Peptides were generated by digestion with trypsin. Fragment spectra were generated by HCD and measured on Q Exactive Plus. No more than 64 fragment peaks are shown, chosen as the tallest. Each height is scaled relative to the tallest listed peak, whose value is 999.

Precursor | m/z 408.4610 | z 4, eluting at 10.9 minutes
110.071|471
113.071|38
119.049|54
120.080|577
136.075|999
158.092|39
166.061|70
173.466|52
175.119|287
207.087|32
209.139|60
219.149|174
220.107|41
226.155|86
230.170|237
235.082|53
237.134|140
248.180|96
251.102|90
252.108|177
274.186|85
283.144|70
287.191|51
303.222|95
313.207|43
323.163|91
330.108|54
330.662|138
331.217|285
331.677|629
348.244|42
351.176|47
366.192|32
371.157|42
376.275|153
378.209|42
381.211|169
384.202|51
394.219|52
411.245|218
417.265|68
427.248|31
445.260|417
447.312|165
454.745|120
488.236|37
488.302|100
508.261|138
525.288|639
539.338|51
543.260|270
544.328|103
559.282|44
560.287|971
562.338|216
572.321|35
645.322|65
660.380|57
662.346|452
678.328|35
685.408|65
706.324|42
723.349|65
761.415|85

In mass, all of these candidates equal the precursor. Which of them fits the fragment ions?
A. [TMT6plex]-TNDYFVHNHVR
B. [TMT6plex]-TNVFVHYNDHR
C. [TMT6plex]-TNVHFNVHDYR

A, [TMT6plex]-TNDYFVHNHVR. Matched b and y ions per candidate: 13 for A, 4 for B and 4 for C.

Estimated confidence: high
Explained peaks: 110.071 (imm H) | 120.080 (imm F) | 136.075 (imm Y) | 158.092 (y1-17) | 175.119 (y1) | 209.139 (int(VH-28)) | 230.170 (intact tag) | 237.134 (int(VH)) | 252.108 (int(HN)) | 274.186 (y2) | 303.222 (a1) | 323.163 (y5-17(2+)) | 331.217 (b1) | 331.677 (y5(2+)) | 351.176 (int(VHN)) | 381.211 (y6(2+)) | 384.202 (int(FVH)) | 394.219 (y3-17) | 411.245 (y3) | 417.265 (a2) | 427.248 (b2-18) | 445.260 (b2) | 454.745 (y7(2+)) | 488.236 (int(VHNH)) | 508.261 (y4-17) | 525.288 (y4) | 543.260 (b3-17) | 560.287 (b3) | 645.322 (y5-17) | 662.346 (y5) | 706.324 (b4-17) | 723.349 (b4) | 761.415 (y6)